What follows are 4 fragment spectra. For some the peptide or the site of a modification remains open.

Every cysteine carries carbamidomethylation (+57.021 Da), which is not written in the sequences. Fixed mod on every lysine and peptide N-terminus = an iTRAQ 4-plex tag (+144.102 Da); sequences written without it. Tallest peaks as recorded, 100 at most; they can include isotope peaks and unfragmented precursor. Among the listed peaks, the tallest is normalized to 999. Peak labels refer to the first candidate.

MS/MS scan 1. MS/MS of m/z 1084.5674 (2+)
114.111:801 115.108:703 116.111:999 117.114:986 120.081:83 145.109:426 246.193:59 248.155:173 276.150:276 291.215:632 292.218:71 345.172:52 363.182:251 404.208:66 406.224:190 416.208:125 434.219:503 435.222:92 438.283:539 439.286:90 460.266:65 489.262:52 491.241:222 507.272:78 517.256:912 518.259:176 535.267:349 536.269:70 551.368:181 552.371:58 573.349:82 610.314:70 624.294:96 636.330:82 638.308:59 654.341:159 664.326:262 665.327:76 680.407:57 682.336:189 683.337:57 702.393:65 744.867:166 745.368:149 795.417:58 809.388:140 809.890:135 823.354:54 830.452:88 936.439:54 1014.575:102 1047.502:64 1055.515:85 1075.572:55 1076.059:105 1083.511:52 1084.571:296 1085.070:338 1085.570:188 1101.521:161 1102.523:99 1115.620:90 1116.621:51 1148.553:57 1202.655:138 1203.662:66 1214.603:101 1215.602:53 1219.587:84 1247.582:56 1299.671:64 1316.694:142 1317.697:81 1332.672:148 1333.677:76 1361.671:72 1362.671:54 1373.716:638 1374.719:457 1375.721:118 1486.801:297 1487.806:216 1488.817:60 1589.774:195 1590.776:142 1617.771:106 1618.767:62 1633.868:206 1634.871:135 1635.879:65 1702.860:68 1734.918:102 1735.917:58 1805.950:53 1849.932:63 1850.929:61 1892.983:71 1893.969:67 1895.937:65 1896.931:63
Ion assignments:
291.22  y1 +K
438.28  y2 +F
551.37  y3 +L
702.39  y4 +E[+21.9819]
830.45  y5 +Q
1014.58  y7 +AI
1115.62  y8 +T
1202.66  y9 +S
1316.69  y10 +N
1373.72  y11 +G
1486.80  y12 +I
1633.87  y13 +F
1734.92  y14 +T
1805.95  y15 +A
1892.98  y16 +S
276.15  b1 +M
363.18  b2 +S
434.22  b3 +A
535.27  b4 +T
682.34  b5 +F
795.42  b6 +I
1617.77  b14
1299.67  y10-17
345.17  b2-18
416.21  b3-18
517.26  b4-18
664.33  b5-18
248.16  a1
406.22  a3
507.27  a4
654.34  a5
1589.77  a14
1075.57  p-18^2
1076.06  p-17^2
1084.57  p^2
120.08  immonium F
145.11  intact tag
114.11  reporter ion
115.11  reporter ion
116.11  reporter ion
117.11  reporter ion
292.22  y1 iso1
435.22  b3 iso1
439.29  y2 iso1
518.26  b4-18 iso1
536.27  b4 iso1
552.37  y3 iso1
665.33  b5-18 iso1
683.34  b5 iso1
1085.07  p^2 iso1
1085.57  p^2 iso2
1116.62  y8 iso1
1203.66  y9 iso1
1317.70  y10 iso1
1374.72  y11 iso1
1375.72  y11 iso2
1487.81  y12 iso1
1488.82  y12 iso2
1590.78  a14 iso1
1618.77  b14 iso1
1634.87  y13 iso1
1635.88  y13 iso2
1735.92  y14 iso1
Candidates:
- MSATFIGNSTAIQELFK and a sodium ion in place of a proton (+21.982 Da), position not fixed by the fragments, high
Observed mass: 2167.120 Da

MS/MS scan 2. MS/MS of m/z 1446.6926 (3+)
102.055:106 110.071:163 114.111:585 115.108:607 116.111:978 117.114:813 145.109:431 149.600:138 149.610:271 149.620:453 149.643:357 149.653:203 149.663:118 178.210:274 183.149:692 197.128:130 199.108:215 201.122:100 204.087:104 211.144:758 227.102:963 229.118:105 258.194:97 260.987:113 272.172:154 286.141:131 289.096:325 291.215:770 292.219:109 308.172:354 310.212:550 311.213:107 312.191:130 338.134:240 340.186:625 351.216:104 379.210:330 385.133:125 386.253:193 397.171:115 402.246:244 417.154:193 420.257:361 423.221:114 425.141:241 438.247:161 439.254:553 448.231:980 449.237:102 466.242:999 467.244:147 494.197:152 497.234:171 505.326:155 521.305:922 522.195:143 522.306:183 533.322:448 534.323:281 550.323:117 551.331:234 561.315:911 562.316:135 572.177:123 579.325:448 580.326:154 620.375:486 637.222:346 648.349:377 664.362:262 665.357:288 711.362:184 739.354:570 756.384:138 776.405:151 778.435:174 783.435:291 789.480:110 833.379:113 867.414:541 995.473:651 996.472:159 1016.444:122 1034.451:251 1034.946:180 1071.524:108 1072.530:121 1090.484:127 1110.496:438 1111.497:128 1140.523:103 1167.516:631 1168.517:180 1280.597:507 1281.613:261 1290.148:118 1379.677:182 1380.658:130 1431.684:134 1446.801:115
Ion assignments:
291.22  y1 +K
420.26  y2 +E
521.31  y3 +T
620.38  y4 +V
783.44  y5 +Y
1071.52  y7 +CQ
1431.68  y10 +LSC
1034.45  y16^2
308.17  b1 +Y
379.21  b2 +A
466.24  b3 +S
579.33  b4 +I
739.35  b5 +C
867.41  b6 +Q
995.47  b7 +Q
1110.50  b8 +N[+0.9840]
1167.52  b9 +G
1280.60  b10 +I
1379.68  b11 +V
402.25  y2-18
833.38  y12-18^2
448.23  b3-18
561.32  b4-18
351.22  a2
438.25  a3
551.33  a4
711.36  a5
183.15  internal-PI-28
197.13  internal-VP
199.11  internal-EP-28
201.12  internal-SI
211.14  internal-PI
227.10  internal-EP
229.12  internal-VE
286.14  internal-N[+0.9840]GI
289.10  internal-CQ
310.21  internal-IVP
340.19  internal-PEI
385.13  internal-PDGD
417.15  internal-CQQ
425.14  internal-DGDH
439.25  internal-PIVE
522.20  internal-PDGDH
550.32  internal-PEILP
637.22  internal-PDGDHD
102.06  immonium E
110.07  immonium H
145.11  intact tag
114.11  reporter ion
115.11  reporter ion
116.11  reporter ion
117.11  reporter ion
292.22  y1 iso1
311.21  internal-IVP iso1
449.24  b3-18 iso1
467.24  b3 iso1
522.31  y3 iso1
562.32  b4-18 iso1
580.33  b4 iso1
996.47  b7 iso1
1034.95  y16^2 iso1
1072.53  y7 iso1
1111.50  b8 iso1
1168.52  b9 iso1
Candidates:
- YASICQQN[+0.9840]GIVPIVEPEILPDGDHDLSCCQYVTEK at M+1, high
Protein: Fructose-bisphosphate aldolase (Aldoart1, A6ZI46); Protein positions: 229-263; Observed mass: 4337.056 Da (M+1 peak)

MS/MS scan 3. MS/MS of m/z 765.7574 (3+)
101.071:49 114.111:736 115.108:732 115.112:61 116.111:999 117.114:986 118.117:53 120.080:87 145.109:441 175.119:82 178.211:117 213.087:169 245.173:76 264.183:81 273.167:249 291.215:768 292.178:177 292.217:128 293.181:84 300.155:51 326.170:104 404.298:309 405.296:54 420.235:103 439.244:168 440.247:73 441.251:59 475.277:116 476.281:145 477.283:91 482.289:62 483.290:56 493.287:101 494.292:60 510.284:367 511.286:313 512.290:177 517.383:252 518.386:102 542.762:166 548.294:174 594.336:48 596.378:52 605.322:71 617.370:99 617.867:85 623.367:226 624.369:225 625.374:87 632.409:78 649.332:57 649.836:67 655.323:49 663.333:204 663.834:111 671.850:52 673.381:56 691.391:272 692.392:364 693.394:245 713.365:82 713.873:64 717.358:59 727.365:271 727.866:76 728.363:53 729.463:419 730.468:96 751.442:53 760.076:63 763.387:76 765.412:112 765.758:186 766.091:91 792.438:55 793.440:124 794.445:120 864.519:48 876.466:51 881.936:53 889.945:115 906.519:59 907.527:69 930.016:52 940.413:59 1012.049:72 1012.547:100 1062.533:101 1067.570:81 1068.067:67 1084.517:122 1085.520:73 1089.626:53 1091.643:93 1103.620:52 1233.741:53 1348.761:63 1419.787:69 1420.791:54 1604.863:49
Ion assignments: nothing assigned
Candidates: no reliable match
Observed mass: 2294.250 Da

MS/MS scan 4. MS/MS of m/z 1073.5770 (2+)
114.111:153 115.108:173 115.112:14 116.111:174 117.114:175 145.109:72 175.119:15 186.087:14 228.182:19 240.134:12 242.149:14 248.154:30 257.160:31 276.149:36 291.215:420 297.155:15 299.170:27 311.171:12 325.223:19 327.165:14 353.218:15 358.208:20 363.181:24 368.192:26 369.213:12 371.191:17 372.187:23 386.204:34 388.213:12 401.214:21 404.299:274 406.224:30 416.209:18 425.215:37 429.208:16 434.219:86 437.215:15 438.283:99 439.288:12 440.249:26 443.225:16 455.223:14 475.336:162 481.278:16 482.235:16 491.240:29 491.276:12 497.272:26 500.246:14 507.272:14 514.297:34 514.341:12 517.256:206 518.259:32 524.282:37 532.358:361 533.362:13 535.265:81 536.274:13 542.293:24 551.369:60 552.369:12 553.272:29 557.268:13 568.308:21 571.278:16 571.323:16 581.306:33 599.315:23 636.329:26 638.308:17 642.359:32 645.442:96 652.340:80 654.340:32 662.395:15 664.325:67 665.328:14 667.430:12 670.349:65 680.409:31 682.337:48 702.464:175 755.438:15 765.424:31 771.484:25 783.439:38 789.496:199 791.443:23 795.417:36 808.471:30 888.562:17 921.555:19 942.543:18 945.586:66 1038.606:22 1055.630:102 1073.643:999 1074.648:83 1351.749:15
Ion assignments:
291.22  y1 +K
438.28  y2 +F
551.37  y3 +L
680.41  y4 +E
808.47  y5 +Q
921.56  y6 +I
1351.75  y11
276.15  b1 +M
363.18  b2 +S
434.22  b3 +A
535.27  b4 +T
682.34  b5 +F
795.42  b6 +I
662.40  y4-18
791.44  y5-17
416.21  b3-18
517.26  b4-18
664.33  b5-18
248.15  a1
406.22  a3
507.27  a4
654.34  a5
371.19  internal-IQE
372.19  internal-IGNS
518.26  internal-QELF
145.11  intact tag
114.11  reporter ion
115.11  reporter ion
115.11  reporter ion
116.11  reporter ion
117.11  reporter ion
439.29  y2 iso1
552.37  y3 iso1
665.33  b5-18 iso1
Candidates:
- MSATFIGNSTAIQELFK, moderate
- MASTFIGNSTAIQELFK, very low
The evidence is split between these peptides.
Observed mass: 2145.139 Da

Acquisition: This one is from Mus musculus. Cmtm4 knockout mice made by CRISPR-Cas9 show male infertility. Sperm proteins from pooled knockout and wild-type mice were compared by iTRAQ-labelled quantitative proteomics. Conditions of this sample: material: sperm; itraq mix: Cmtm4 knockout and wild type. Protease: trypsin. These spectra were measured on Q Exactive.